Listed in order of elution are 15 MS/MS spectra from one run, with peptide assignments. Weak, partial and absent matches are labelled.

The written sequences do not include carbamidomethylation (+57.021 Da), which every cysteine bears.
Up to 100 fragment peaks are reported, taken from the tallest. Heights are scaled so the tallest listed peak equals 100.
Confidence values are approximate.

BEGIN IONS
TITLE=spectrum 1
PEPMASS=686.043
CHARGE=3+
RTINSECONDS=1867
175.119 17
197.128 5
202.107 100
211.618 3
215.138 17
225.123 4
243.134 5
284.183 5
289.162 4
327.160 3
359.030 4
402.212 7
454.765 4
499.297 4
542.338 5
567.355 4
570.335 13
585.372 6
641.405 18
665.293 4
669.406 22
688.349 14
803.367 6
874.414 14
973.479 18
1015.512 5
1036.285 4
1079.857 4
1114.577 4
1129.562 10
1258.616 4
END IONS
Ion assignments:
- 175.119: y1
- 289.162: y2
- 688.349: y5
- 803.367: y6
- 874.414: y7
- 973.479: y8
- 1129.562: y10
- 1258.616: y11
- 499.297: b5
- 570.335: b6
- 669.406: b7
- 454.765: b9-H2O^2+
- 542.338: a6
- 641.405: a7
Putative IDs:
#1 RTAAVAVKEGVVADYVHNR isolated at M+1, 99%

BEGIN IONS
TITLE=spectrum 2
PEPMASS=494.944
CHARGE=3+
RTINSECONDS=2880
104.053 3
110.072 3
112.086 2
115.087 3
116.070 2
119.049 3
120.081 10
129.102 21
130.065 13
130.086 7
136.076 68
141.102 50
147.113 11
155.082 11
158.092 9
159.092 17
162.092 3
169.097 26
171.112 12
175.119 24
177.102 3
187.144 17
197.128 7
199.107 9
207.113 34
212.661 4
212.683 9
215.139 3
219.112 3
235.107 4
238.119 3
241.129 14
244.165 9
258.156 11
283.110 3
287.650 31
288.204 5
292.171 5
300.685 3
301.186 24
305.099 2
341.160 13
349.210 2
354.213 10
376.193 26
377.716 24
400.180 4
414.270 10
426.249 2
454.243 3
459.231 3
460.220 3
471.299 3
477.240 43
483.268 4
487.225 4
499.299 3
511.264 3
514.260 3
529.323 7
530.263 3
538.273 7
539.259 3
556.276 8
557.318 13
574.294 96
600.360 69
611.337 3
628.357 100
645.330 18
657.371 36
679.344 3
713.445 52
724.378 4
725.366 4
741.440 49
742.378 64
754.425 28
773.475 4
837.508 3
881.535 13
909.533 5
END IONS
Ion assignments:
- 175.119: y1
- 376.193: y4
- 477.240: y5
- 574.294: y6
- 287.650: y6^2+
- 645.330: y7
- 742.378: y8
- 557.318: b4
- 628.357: b5
- 741.440: b6
- 909.533: b8
- 611.337: b12^2+
- 158.092: y1-NH3
- 459.231: y5-H2O
- 724.378: y8-H2O
- 120.081: b2-NH3^2+
- 529.323: a4
- 600.360: a5
- 713.445: a6
- 881.535: a8
- 141.102: internal PA-CO
- 169.097: internal PA
- 171.112: internal PT-CO
- 199.107: internal PT
- 400.180: internal PTGGS
- 112.086: imm R-NH3
- 159.092: imm W
Putative IDs:
#1 VRVW[Oxidation]AIPAPTGGSR, 60%
#2 something unlisted, 40%

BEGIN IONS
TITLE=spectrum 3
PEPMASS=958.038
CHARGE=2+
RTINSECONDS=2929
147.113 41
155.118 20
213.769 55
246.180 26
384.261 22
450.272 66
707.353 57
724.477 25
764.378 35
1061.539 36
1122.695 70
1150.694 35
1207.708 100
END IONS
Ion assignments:
- 147.113: y1
- 246.180: y2
- 450.272: y4
- 707.353: y6
- 764.378: y7
- 1061.539: y10
- 384.261: b4
- 724.477: b7
- 1150.694: b11
- 1207.708: b12
- 1122.695: a11
Putative IDs:
#1 KAIAALREPSLGPCFGVK isolated at M+1, 90%

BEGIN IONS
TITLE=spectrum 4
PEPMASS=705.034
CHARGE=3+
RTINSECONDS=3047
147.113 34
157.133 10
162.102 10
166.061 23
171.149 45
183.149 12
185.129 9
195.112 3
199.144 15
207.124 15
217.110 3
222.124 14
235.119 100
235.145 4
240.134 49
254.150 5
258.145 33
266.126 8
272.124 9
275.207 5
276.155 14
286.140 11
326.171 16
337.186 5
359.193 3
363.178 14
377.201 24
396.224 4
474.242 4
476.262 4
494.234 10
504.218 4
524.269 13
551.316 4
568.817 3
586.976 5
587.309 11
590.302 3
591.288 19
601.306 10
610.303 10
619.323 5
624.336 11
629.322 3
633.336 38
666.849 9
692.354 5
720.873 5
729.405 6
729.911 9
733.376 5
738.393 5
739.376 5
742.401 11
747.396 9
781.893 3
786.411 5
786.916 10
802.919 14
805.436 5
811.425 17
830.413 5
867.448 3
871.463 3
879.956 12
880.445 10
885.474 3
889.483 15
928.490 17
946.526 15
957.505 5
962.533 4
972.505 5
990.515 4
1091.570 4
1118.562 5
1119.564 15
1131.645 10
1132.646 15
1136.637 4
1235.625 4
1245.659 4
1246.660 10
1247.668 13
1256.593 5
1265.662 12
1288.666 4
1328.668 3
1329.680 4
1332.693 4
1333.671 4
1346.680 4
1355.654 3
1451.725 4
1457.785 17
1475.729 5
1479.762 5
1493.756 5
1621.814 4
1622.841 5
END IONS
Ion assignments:
- 147.113: y1
- 276.155: y2
- 377.201: y3
- 524.269: y4
- 1136.637: y9
- 568.817: y9^2+
- 1265.662: y10
- 633.336: y10^2+
- 1493.756: y12
- 747.396: y12^2+
- 1621.814: y13
- 811.425: y13^2+
- 879.956: y14^2+
- 928.490: y15^2+
- 619.323: y15^3+
- 258.145: b2
- 359.193: y3-H2O
- 990.515: y8-H2O
- 1247.668: y10-H2O
- 624.336: y10-H2O^2+
- 738.393: y12-H2O^2+
- 802.919: y13-NH3^2+
- 240.134: b2-H2O
- 337.186: b3-H2O
- 474.242: b4-H2O
- 830.413: b7-H2O
- 601.306: b10-NH3^2+
- 1329.680: b11-H2O
- 786.411: b13-H2O^2+
- 363.178: internal PHQ
- 476.262: internal PHQL
- 494.234: internal HQLD
- 591.288: internal PHQLD
Putative IDs:
#1 EKPHQLDEKIET[Formyl]LFTEK, 60%
#2 something unlisted, 40%

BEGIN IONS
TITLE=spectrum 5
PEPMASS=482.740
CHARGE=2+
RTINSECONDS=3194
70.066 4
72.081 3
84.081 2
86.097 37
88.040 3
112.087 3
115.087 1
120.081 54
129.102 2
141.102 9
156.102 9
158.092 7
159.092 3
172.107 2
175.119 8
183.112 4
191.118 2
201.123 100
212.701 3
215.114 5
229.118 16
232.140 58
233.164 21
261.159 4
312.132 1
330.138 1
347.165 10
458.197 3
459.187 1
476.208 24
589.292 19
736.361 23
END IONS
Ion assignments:
- 175.119: y1
- 232.140: y2
- 347.165: y3
- 476.208: y4
- 589.292: y5
- 736.361: y6
- 229.118: b2
- 158.092: y1-NH3
- 215.114: y2-NH3
- 330.138: y3-NH3
- 458.197: y4-H2O
- 459.187: y4-NH3
- 88.040: a1
- 201.123: a2
- 233.164: internal IF-CO
- 261.159: internal IF
- 86.097: imm L/I
- 112.087: imm R-NH3
- 120.081: imm F
Putative IDs:
#1 DIFIEN[Deamidated]GR, 99%

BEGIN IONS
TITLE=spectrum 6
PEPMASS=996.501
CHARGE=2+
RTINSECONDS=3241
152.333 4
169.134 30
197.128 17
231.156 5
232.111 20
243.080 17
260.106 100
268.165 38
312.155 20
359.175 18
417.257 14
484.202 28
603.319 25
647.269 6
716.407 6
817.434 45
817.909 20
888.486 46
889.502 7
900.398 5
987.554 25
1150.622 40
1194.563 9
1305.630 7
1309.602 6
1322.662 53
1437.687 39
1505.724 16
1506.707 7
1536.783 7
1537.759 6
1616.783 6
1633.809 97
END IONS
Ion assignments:
- 417.257: y3
- 716.407: y6
- 888.486: y8
- 987.554: y9
- 1150.622: y10
- 1322.662: y12
- 1536.783: y14
- 1633.809: y15
- 260.106: b2
- 359.175: b3
- 1305.630: y12-NH3
- 1616.783: y15-NH3
- 232.111: a2
- 169.134: internal VP-CO
- 197.128: internal VP
- 268.165: internal VPA
- 312.155: internal PAE[Methyl]
- 484.202: internal PAE[Methyl]GD
- 647.269: internal PAE[Methyl]GDY
Putative IDs:
#1 VCVPAE[Methyl]GDYVATVGE[Methyl]NRK, 80%
#2 VCVPAE[Methyl]GDYVATVGENR[Methyl]K, 5%
#3 something unlisted, 15%
Same sequence; the site is what is uncertain.

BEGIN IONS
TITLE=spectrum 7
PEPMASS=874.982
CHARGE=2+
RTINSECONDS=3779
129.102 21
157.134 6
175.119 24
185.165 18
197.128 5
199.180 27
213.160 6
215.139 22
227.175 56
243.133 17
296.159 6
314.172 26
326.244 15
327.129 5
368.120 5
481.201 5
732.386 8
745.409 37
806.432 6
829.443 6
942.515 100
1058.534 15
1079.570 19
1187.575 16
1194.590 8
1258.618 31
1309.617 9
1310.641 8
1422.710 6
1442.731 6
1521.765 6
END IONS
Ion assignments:
- 175.119: y1
- 732.386: y6
- 942.515: y8
- 1079.570: y9
- 1194.590: y10
- 1309.617: y11
- 1422.710: y12
- 1521.765: y13
- 227.175: b2
- 326.244: b3
- 806.432: b7
- 199.180: a2
- 185.165: internal LV-CO
- 213.160: internal LV
- 368.120: internal DDH
- 481.201: internal IDDH
Putative IDs:
#1 ILVIDDHPIVLQGCR isolated at M+1, 99%

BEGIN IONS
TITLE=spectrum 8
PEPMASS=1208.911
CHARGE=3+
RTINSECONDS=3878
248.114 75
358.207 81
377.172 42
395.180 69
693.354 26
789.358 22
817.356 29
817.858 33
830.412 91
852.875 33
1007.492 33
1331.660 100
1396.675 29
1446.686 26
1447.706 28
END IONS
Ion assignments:
- 358.207: y3
- 395.180: b3
- 817.356: b7
- 852.875: b16^2+
- 377.172: b3-H2O
Putative IDs:
#1 HAWSFSTGELHGHEGAPLVIGDVM[Oxidation]YVHSSFPNK isolated at M+2, 50%
#2 HAWSFSTGELHGHEGAPLVIGDVMYVH[Oxidation]SSFPNK isolated at M+2, 10%
#3 something unlisted, 40%
Same sequence; the site is what is uncertain.

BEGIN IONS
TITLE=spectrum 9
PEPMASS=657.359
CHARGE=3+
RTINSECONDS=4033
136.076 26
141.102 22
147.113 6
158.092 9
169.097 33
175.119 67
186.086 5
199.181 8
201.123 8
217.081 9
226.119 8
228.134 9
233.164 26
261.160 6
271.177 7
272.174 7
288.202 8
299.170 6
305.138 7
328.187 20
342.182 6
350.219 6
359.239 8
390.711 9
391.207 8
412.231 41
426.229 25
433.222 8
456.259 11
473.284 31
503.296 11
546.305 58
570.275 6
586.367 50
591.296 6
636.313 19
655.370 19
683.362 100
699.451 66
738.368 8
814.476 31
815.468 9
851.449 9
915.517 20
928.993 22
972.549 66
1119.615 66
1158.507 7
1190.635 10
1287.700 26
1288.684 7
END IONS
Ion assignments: -
Putative IDs: no reliable match

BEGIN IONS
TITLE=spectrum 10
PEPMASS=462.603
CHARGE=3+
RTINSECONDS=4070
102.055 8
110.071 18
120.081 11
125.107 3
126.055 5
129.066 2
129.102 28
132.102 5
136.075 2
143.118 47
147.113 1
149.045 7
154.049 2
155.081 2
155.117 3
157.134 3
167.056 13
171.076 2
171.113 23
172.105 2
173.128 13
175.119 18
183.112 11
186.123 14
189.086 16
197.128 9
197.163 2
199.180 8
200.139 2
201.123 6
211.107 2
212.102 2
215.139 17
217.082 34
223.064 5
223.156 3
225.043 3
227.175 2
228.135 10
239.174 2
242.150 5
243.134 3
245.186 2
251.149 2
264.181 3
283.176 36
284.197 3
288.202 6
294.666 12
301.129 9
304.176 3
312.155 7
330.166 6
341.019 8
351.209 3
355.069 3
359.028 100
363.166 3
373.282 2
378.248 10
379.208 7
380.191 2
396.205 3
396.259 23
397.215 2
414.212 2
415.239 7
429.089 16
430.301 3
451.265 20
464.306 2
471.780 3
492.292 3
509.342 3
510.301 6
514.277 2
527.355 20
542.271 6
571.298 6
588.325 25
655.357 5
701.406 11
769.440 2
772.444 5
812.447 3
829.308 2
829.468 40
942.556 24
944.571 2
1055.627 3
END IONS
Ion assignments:
- 175.119: y1
- 288.202: y2
- 451.265: y3
- 588.325: y4
- 294.666: y4^2+
- 701.406: y5
- 351.209: y5^2+
- 772.444: y6
- 829.468: y7
- 415.239: y7^2+
- 942.556: y8
- 471.780: y8^2+
- 1055.627: y9
- 201.123: b2
- 330.166: b3
- 571.298: y4-NH3
- 812.447: y7-NH3
- 183.112: b2-H2O
- 312.155: b3-H2O
- 173.128: a2
- 242.150: internal LGA
- 284.197: internal ILG
- 379.208: internal GAIH
- 414.212: internal IHY
- 102.055: imm E
- 110.071: imm H
- 136.075: imm Y
Putative IDs:
#1 LSEILGAIHYLR isolated at M+1, 99%

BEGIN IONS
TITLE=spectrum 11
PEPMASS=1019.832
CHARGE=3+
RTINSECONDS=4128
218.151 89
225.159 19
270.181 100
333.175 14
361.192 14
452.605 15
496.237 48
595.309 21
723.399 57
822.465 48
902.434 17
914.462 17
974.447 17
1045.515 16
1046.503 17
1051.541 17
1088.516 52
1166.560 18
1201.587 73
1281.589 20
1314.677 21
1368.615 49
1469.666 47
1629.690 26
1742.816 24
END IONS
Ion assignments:
- 218.151: y2
- 333.175: y3
- 496.237: y4
- 595.309: y5
- 723.399: y6
- 822.465: y7
- 1051.541: y9
- 1166.560: y10
- 1281.589: y11
- 1368.615: y12
- 1469.666: y13
- 1629.690: y14
- 270.181: b3
- 902.434: b9
- 1088.516: b10
- 1201.587: b11
- 1314.677: b12
Putative IDs:
#1 GIVMSNDGKWIIICTSDDNDVKVYDAK isolated at M+1, 99%

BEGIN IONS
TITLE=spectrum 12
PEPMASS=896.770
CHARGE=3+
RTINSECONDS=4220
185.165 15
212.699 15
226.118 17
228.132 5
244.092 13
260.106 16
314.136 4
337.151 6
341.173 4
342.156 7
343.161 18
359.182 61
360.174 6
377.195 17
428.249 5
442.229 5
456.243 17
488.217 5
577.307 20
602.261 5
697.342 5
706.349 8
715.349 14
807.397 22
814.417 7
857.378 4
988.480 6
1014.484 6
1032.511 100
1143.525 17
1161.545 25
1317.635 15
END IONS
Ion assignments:
- 377.195: y2
- 577.307: y4
- 706.349: y5
- 807.397: y6
- 1032.511: y8
- 1161.545: y9
- 1317.635: y11
- 456.243: b5
- 715.349: b7
- 814.417: b8
- 359.182: y2-H2O
- 1014.484: y8-H2O
- 1143.525: y9-H2O
- 697.342: b7-H2O
- 185.165: a2
- 428.249: a5
- 226.118: internal PQ
- 228.132: internal GAV
- 244.092: internal DGA
- 260.106: internal VC
- 343.161: internal DGAV
- 488.217: internal CVLD
Putative IDs:
#1 VLDGAVCVLDSNQGVEPQTETVW[Oxidation]R, 40%
#2 something unlisted, 60%

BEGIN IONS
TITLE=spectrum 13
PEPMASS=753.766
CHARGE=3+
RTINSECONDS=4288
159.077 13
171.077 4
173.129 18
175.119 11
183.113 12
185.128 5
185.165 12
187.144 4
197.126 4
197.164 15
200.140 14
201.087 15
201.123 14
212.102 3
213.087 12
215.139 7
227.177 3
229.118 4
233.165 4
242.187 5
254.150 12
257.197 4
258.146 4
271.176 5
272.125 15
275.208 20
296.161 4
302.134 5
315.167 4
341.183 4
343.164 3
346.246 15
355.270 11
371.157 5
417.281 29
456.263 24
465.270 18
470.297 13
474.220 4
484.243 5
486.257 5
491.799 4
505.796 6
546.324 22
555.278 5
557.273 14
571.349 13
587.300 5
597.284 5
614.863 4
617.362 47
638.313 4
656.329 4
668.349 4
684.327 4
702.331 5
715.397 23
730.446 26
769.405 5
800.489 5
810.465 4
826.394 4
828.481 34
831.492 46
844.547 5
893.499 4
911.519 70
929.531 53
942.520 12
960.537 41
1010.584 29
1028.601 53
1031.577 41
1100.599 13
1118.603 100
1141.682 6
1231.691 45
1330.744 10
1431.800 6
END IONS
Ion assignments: -
Putative IDs: not identified

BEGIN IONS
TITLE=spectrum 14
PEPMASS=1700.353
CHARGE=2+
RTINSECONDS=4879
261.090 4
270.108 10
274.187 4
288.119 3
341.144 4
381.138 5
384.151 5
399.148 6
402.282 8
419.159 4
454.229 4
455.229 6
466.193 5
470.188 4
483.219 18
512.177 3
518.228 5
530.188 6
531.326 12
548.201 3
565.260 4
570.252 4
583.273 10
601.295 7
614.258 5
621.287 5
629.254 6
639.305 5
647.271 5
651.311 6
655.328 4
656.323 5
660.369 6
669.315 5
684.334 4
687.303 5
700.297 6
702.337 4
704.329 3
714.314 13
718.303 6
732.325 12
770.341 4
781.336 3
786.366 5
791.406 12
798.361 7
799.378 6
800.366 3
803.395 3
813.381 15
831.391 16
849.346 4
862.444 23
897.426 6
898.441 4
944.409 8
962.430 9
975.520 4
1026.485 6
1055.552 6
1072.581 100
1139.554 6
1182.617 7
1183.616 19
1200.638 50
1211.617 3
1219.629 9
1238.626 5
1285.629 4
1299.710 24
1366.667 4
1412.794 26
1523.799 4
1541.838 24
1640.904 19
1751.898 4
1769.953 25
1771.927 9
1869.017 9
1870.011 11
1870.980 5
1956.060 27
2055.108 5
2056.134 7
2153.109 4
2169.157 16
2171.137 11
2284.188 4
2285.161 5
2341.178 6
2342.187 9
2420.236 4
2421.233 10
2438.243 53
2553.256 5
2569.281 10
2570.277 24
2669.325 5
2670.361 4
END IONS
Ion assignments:
- 274.187: y2
- 402.282: y3
- 531.326: y4
- 660.369: y5
- 791.406: y6
- 862.444: y7
- 975.520: y8
- 1072.581: y9
- 1200.638: y10
- 1299.710: y11
- 1412.794: y12
- 1541.838: y13
- 1640.904: y14
- 1769.953: y15
- 1869.017: y16
- 1956.060: y17
- 2055.108: y18
- 2169.157: y19
- 2284.188: y20
- 2341.178: y21
- 2438.243: y22
- 1219.629: y22^2+
- 2569.281: y23
- 732.325: b7
- 831.391: b8
- 962.430: b9
- 1055.552: y9-NH3
- 1182.617: y10-H2O
- 1183.616: y10-NH3
- 2420.236: y22-H2O
- 2421.233: y22-NH3
- 454.229: b5-H2O
- 583.273: b6-H2O
- 714.314: b7-H2O
- 813.381: b8-H2O
- 944.409: b9-H2O
- 704.329: a7
- 803.395: a8
- 261.090: internal EM
- 270.108: internal PGD
- 288.119: internal EGT
- 384.151: internal PGDN
- 419.159: internal GTEM
- 483.219: internal PGDNV
- 518.228: internal MEEK
- 570.252: internal PGDNVS
- 1870.011: y16 iso1
- 2342.187: y21 iso1
- 2570.277: y23 iso1
Putative IDs:
#1 LAEGTEMVMPGDNVSVT[Formyl]VELVQPIAMEEKVR, 90%

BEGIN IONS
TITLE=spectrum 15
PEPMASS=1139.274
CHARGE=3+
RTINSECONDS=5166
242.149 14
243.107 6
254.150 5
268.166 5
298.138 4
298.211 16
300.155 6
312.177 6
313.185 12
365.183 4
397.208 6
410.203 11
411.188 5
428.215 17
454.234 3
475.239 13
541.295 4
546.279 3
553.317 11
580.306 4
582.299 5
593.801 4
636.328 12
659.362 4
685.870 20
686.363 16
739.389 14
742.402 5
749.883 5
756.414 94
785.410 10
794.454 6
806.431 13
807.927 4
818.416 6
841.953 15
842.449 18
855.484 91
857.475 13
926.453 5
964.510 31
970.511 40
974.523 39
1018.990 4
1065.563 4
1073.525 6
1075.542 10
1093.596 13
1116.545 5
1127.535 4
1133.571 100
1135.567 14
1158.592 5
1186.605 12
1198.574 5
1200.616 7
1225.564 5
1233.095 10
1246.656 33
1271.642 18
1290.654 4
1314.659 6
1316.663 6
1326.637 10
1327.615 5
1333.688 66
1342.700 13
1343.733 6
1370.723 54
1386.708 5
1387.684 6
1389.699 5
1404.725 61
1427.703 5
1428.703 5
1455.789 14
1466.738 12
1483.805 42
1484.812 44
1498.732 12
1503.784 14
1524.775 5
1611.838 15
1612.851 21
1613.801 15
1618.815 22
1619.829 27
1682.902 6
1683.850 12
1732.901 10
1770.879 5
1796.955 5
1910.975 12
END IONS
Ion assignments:
- 312.177: y2
- 475.239: y3
- 546.279: y4
- 659.362: y5
- 756.414: y6
- 855.484: y7
- 970.511: y8
- 1133.571: y9
- 1246.656: y10
- 1333.688: y11
- 1404.725: y12
- 1503.784: y13
- 1618.815: y14
- 298.211: b3
- 818.416: b7
- 974.523: b8
- 1200.616: b10
- 1271.642: b11
- 636.328: b11^2+
- 1370.723: b12
- 685.870: b12^2+
- 1483.805: b13
- 742.402: b13^2+
- 806.431: b14^2+
- 1682.902: b15
- 841.953: b15^2+
- 739.389: y6-NH3
- 1116.545: y9-NH3
- 1316.663: y11-NH3
- 1386.708: y12-H2O
- 1387.684: y12-NH3
- 242.149: internal IQ
- 298.138: internal PEA
- 300.155: internal EAV
- 313.185: internal IQA
- 397.208: internal PEAV
- 428.215: internal QALD
- 582.299: internal PLAYH
- 842.449: b15^2+ iso1
- 1484.812: b13 iso1
- 1619.829: y14 iso1
Putative IDs:
#1 IALFCNVRPEAVIQALDVASIYDVPLAYHR isolated at M+2, 99%

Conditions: The sample analysed here came from Hyphomicrobium sp. MC8b. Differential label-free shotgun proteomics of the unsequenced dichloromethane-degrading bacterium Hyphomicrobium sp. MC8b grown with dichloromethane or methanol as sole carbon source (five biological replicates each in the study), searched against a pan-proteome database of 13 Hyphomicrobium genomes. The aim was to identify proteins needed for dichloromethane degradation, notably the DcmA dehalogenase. Sample details: strain: MC8b; material: cells; medium: mineral minimal medium; time: exponential phase; genome: PRJEB40967. Digestion of the proteins employed trypsin. Instrument of acquisition: Q Exactive HF.